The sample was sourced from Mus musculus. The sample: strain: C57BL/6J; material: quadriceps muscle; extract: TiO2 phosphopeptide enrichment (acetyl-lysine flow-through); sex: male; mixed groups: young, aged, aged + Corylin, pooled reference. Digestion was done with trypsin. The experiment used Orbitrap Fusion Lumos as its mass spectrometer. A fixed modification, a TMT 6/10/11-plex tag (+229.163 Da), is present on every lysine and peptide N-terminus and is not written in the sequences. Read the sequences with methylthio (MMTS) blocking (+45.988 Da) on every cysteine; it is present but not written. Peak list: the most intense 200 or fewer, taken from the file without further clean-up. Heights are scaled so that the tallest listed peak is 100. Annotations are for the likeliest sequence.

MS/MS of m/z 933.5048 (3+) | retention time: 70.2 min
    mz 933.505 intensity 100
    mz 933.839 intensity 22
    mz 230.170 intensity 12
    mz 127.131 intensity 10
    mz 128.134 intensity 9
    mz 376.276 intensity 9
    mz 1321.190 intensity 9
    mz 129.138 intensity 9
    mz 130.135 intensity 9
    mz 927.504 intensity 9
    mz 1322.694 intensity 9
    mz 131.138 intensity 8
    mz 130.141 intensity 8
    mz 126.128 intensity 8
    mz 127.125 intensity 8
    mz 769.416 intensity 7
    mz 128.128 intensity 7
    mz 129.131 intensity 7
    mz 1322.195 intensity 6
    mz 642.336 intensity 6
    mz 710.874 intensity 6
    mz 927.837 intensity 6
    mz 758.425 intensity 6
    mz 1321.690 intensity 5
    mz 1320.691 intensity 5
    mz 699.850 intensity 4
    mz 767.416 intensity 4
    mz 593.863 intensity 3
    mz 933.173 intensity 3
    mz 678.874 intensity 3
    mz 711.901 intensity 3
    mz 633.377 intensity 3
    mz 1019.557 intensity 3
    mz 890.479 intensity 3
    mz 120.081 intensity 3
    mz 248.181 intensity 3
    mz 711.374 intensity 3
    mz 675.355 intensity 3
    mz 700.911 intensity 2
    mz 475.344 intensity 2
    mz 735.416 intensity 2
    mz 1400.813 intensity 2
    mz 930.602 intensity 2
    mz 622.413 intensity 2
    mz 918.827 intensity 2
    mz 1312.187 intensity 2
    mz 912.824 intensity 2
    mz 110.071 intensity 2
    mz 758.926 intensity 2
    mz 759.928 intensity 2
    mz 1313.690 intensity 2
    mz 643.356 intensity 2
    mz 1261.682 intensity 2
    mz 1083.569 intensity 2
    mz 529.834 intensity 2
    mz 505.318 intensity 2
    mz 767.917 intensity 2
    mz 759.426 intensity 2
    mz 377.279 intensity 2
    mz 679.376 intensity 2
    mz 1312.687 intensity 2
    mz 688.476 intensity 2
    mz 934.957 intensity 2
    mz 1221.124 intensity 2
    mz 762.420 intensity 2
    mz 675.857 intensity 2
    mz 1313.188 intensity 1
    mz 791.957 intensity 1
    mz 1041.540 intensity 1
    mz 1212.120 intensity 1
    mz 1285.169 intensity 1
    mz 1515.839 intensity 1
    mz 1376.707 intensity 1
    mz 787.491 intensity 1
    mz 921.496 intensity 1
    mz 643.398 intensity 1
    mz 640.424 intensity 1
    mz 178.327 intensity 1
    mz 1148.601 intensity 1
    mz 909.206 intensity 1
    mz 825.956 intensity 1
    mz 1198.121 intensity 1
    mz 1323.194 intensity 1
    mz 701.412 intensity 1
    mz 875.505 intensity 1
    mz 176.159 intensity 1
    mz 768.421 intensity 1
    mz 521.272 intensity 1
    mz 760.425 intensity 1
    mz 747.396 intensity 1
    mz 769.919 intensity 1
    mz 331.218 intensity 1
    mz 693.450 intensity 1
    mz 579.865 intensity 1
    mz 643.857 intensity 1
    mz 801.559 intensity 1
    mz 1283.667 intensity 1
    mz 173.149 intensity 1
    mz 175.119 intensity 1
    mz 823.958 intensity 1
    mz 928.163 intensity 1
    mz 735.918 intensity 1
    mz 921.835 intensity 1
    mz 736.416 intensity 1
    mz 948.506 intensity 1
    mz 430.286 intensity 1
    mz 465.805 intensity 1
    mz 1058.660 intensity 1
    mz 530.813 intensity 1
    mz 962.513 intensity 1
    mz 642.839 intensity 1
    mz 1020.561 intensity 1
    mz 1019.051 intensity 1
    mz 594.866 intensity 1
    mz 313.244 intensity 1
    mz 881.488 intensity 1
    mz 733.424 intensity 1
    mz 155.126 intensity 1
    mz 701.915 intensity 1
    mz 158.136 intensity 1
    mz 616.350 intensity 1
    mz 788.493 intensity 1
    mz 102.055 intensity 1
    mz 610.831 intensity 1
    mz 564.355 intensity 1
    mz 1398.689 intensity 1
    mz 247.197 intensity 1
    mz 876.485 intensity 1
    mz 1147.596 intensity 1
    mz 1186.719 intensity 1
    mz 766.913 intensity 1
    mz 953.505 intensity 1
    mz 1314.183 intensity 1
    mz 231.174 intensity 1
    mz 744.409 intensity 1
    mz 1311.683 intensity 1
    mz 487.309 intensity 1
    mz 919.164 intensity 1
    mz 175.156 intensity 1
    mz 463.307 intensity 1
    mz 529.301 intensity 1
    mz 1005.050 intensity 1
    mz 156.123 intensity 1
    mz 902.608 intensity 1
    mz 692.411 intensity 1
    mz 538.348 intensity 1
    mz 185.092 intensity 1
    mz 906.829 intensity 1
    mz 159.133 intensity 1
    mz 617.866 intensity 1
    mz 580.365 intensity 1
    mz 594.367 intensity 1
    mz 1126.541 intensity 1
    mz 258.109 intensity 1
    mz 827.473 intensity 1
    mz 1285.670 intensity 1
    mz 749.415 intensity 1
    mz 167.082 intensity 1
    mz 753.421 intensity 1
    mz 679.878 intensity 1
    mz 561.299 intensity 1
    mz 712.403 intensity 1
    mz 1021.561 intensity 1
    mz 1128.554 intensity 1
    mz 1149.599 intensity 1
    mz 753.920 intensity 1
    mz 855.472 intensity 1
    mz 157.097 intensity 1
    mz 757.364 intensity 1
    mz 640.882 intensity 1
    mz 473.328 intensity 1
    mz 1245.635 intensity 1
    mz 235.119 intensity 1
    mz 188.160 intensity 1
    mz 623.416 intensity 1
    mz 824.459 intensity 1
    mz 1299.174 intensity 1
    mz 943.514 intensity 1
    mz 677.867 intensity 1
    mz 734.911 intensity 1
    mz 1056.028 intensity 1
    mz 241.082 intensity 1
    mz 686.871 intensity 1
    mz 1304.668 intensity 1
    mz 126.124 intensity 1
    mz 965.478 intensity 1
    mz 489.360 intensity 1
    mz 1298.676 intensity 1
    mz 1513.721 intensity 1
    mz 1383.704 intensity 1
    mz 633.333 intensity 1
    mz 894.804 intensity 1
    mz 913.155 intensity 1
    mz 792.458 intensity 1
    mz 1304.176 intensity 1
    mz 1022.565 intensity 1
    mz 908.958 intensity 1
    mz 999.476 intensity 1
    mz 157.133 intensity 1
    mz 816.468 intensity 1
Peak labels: nothing assigned
Best hit: unidentified